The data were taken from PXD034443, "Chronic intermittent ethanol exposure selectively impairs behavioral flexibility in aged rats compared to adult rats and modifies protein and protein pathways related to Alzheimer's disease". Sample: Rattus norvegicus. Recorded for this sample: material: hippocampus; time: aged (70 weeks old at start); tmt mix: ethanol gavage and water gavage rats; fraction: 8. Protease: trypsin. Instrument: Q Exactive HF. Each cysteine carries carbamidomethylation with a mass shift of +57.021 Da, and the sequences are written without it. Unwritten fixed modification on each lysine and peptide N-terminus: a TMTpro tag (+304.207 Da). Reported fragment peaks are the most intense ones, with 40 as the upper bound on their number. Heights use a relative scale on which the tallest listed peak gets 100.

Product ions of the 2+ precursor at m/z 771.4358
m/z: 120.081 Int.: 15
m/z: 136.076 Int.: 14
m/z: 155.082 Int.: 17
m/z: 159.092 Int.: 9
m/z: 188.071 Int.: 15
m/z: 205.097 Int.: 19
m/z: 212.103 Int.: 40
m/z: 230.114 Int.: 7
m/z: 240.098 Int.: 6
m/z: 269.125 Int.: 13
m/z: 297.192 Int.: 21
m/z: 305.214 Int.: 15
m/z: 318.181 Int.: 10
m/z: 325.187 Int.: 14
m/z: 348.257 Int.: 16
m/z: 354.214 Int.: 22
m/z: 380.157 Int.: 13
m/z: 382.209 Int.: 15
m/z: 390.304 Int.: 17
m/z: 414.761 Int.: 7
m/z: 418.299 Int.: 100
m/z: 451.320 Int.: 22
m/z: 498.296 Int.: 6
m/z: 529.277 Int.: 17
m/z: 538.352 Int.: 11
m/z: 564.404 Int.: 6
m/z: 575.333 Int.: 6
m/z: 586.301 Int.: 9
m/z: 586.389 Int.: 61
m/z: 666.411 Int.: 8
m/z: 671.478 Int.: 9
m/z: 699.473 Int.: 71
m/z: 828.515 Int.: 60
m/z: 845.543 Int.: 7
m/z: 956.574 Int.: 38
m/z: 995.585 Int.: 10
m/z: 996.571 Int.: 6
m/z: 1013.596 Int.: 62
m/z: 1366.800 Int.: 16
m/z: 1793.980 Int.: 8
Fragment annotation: 155.082 = GP internal; 159.092 = immonium W; 205.097 = y1+; 212.103 = GPG internal; 269.125 = GPGG internal; 305.214 = cleaved tag; 318.181 = y2+; 325.187 = PGGL internal; 390.304 = a1+; 418.299 = b1+; 529.277 = y5+; 586.301 = y6+; 586.389 = b3+; 671.478 = a4+; 699.473 = b4+; 828.515 = b5+; 956.574 = b6+; 995.585 = b7-H2O+; 996.571 = b7-NH3+; 1013.596 = b7+
Match: LPALEQGPGGLW, very strong
Modifications: only the fixed ones
Formula: C66[13C]7H113N15[15N]2O19
Precursor mass error: -0.2 ppm
Share of listed intensity explained: 71%
Bond coverage: 8 of 11
Order not fixed by the main ion series: P2-A3, P8-G10